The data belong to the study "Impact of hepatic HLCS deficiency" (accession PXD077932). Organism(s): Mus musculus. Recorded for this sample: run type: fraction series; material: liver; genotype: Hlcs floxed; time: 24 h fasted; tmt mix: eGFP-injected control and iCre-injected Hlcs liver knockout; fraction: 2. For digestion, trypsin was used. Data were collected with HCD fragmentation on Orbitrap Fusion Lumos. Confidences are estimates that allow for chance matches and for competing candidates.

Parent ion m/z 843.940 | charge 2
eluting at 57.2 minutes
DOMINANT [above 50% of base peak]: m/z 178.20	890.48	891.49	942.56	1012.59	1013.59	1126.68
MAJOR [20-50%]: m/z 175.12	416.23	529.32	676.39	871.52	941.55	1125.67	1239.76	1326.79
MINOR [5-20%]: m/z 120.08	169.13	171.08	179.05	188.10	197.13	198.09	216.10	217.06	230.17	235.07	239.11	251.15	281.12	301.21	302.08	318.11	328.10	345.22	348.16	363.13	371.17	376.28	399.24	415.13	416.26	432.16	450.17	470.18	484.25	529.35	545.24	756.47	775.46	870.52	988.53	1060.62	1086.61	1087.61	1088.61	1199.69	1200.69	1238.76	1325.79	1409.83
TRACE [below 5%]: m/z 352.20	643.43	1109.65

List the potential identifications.
[TMT6plex]-ADIFVDPVLHTAC[Carbamidomethyl]
Chance of being right: 0.99

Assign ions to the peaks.
b6 890.48
b2 416.23
b4 676.39
b3 529.32
cleaved tag 230.17
b5 775.46
y4-18 470.18
y1 179.05
imm. F 120.08
b8 1086.61
b1 301.21
b9 isotope 1200.69
b9 1199.69

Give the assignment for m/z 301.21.
The annotation at m/z 301.21 is b1, which stands for the first residue (A), charge 1+.

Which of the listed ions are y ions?
y1.

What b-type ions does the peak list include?
b1, b2, b3, b4, b5, b6, b8 and b9.